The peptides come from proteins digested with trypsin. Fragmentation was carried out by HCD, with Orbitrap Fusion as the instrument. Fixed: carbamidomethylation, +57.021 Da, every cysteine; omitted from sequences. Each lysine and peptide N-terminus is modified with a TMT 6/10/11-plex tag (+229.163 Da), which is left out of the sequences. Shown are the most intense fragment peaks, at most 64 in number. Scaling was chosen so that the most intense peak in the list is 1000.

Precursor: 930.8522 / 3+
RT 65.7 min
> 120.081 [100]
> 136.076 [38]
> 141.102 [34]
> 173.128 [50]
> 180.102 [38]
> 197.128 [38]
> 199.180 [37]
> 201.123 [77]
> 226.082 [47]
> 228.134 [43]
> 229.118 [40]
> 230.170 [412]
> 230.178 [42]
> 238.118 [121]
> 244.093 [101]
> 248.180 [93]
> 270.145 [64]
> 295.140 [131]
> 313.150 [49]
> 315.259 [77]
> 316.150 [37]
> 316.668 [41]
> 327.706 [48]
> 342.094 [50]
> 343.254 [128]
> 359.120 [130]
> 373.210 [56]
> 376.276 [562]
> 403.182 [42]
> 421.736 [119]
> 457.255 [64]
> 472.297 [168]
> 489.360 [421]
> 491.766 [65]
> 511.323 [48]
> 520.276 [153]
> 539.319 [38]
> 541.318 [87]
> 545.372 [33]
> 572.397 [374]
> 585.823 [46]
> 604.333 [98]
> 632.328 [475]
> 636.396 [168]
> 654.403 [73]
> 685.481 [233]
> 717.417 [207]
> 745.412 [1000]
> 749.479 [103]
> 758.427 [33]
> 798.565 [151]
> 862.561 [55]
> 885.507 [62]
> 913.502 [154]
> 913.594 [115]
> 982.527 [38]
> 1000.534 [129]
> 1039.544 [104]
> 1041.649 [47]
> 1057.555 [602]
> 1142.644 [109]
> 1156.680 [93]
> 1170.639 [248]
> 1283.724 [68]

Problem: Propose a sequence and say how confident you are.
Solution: IECLPASGLLSSLDQDLLM[Oxidation]LK
Posterior probability: 99%

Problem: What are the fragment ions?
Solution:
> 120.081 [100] [none]
> 136.076 [38] [none]
> 141.102 [34] [none]
> 173.128 [50] [internal LS-28]
> 180.102 [38] [none]
> 197.128 [38] [none]
> 199.180 [37] [none]
> 201.123 [77] [internal LS]
> 226.082 [47] [none]
> 228.134 [43] [none]
> 229.118 [40] [internal LD]
> 230.170 [412] [cleaved tag]
> 230.178 [42] [none]
> 238.118 [121] [none]
> 244.093 [101] [internal DQ]
> 248.180 [93] [none]
> 270.145 [64] [none]
> 295.140 [131] [none]
> 313.150 [49] [internal PASG]
> 315.259 [77] [a1]
> 316.150 [37] [internal SLD]
> 316.668 [41] [none]
> 327.706 [48] [none]
> 342.094 [50] [none]
> 343.254 [128] [b1]
> 359.120 [130] [internal DQD]
> 373.210 [56] [none]
> 376.276 [562] [y1]
> 403.182 [42] [internal SSLD]
> 421.736 [119] [none]
> 457.255 [64] [none]
> 472.297 [168] [b2]
> 489.360 [421] [y2]
> 491.766 [65] [none]
> 511.323 [48] [none]
> 520.276 [153] [none]
> 539.319 [38] [internal PASGLL]
> 541.318 [87] [none]
> 545.372 [33] [none]
> 572.397 [374] [y3-64]
> 585.823 [46] [none]
> 604.333 [98] [a3]
> 632.328 [475] [b3]
> 636.396 [168] [y3]
> 654.403 [73] [none]
> 685.481 [233] [y4-64]
> 717.417 [207] [a4]
> 745.412 [1000] [b4]
> 749.479 [103] [y4]
> 758.427 [33] [none]
> 798.565 [151] [y5-64]
> 862.561 [55] [y5]
> 885.507 [62] [a6]
> 913.502 [154] [b6]
> 913.594 [115] [y6-64]
> 982.527 [38] [b7-18]
> 1000.534 [129] [b7]
> 1039.544 [104] [b8-18]
> 1041.649 [47] [y7-64]
> 1057.555 [602] [b8]
> 1142.644 [109] [a9]
> 1156.680 [93] [y8-64]
> 1170.639 [248] [b9]
> 1283.724 [68] [b10]

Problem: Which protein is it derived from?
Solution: Oxysterol-binding protein (Osbpl11, A6IRL8), residues 249 to 269.